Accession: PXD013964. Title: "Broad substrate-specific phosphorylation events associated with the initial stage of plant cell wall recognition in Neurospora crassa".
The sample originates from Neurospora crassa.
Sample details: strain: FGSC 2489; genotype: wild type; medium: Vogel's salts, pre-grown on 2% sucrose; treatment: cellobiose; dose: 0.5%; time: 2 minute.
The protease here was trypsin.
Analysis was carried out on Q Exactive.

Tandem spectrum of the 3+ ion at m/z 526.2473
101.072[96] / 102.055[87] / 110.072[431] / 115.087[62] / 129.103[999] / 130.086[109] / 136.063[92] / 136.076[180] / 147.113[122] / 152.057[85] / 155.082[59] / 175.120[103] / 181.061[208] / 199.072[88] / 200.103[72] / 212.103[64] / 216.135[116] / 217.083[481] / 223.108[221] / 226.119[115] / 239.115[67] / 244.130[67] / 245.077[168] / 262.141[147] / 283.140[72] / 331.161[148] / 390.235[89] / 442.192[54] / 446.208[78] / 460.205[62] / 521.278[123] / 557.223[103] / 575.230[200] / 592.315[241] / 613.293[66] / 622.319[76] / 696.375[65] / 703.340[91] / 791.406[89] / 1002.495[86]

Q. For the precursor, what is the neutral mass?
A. Result 1575.720 Da; calc: (m/z − 1.00728) × 3.

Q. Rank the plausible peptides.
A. DESKDPNAQAMKDK (99%)

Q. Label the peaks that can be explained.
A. 101.07 -> immonium Q, 102.06 -> immonium E, 129.10 -> y(1)-H2O, 130.09 -> y(1)-NH3, 147.11 -> y(1), 217.08 -> a(2), 244.13 -> y(2)-H2O, 245.08 -> b(2), 262.14 -> y(2), 283.14 -> internal PNA, 331.16 -> internal SKD, 390.24 -> y(3), 442.19 -> b(4)-H2O, 446.21 -> internal AMKD, 460.21 -> b(4), 521.28 -> y(4), 557.22 -> b(5)-H2O, 575.23 -> b(5), 592.32 -> y(5), 703.34 -> y(6)-NH3, 791.41 -> y(7), 1002.50 -> y(9)

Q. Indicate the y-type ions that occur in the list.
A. y1, y2, y3, y4, y5, y7 and y9.

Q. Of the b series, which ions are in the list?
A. b2, b4 and b5.

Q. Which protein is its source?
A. Eukaryotic translation initiation factor 3 subunit G (eif3g, Q6MFP4), residues 113 to 126.